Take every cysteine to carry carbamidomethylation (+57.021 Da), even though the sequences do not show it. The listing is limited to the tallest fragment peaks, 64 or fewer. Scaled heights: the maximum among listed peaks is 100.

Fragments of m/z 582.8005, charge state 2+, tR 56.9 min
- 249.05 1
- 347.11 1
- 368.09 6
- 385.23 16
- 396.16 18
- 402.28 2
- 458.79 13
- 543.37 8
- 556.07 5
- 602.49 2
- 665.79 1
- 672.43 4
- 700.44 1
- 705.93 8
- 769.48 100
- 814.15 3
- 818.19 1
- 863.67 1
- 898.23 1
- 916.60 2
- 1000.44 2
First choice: [+27.9949]-GYFPEPVTVK (0.85)
PTMs: formylation on the N-terminus; Molecular formula: C56H81N11O16
What each peak is:
| m/z | ion |
|---|---|
| 769.48 | y7 |
| 396.16 | b3 |
| 385.23 | y7^2 |
| 458.79 | y8^2 |
| 543.37 | y5 |
| 368.09 | a3 |
| 672.43 | y6 |
| 916.60 | y8 |
| 1000.44 | b9-H2O |
| 249.05 | b2 |

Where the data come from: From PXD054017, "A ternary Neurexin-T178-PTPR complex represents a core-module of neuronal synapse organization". The study covers Mus musculus and Rattus norvegicus. Sample details: material: brain membrane fraction; treatment: affinity purification with anti-NLGN3; method: Orbitrap Elite, CID top10. The proteins had been digested by trypsin. Fragmentation mode: CID. MS2 resolution: low (0.5 m/z tolerance).